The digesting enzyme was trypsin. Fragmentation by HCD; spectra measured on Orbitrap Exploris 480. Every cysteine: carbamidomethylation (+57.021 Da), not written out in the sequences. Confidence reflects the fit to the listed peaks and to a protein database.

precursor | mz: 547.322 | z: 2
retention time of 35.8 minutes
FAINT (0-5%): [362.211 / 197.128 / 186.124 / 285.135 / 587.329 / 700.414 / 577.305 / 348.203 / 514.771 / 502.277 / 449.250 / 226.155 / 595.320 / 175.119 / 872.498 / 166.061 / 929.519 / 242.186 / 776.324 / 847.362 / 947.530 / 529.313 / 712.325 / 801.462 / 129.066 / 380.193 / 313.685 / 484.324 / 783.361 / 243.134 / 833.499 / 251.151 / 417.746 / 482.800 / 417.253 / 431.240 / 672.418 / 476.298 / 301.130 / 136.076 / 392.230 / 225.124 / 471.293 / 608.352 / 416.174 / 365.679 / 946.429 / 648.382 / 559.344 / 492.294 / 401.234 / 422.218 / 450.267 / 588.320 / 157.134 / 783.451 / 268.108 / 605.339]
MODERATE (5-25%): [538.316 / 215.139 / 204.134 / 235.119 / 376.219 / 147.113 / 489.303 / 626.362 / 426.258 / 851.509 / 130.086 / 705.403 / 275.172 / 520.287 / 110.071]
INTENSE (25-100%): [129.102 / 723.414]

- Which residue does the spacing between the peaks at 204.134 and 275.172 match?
  Delta = 71.038; match: alanine (A) (residue mass 71.037).

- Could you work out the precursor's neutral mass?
  1092.629 Da, found by subtracting 1.00728 from the m/z and multiplying the difference by 2.

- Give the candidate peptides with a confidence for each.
  EIKPHLTAGK [99%]

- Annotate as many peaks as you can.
  110.071: Imm-H, 129.066: AG internal, 129.102: y1-H2O, 130.086: y1-NH3, 147.113: y1, 186.124: y2-H2O, 204.134: y2, 215.139: a2, 225.124: b2-H2O, 226.155: KP internal, 235.119: PH internal, 242.186: IK internal, 243.134: b2, 251.151: HL internal, 275.172: y3, 313.685: y6 2+, 348.203: PHL internal, 362.211: y7 2+, 376.219: y4, 401.234: b7-H2O 2+, 417.253: y8-H2O 2+, 417.746: y8-NH3 2+, 426.258: y8 2+, 449.250: PHLT internal, 450.267: b4-H2O, 471.293: y5-H2O, 476.298: IKPH internal, 482.800: y9 2+, 489.303: y5, 520.287: PHLTA internal, 538.316: precursor-H2O 2+, 577.305: PHLTAG internal, 587.329: b5-H2O, 605.339: b5, 608.352: y6-H2O, 626.362: y6, 700.414: b6-H2O, 705.403: y7-H2O, 723.414: y7, 801.462: b7-H2O, 833.499: y8-H2O, 851.509: y8, 872.498: b8-H2O, 929.519: b9-H2O, 947.530: b9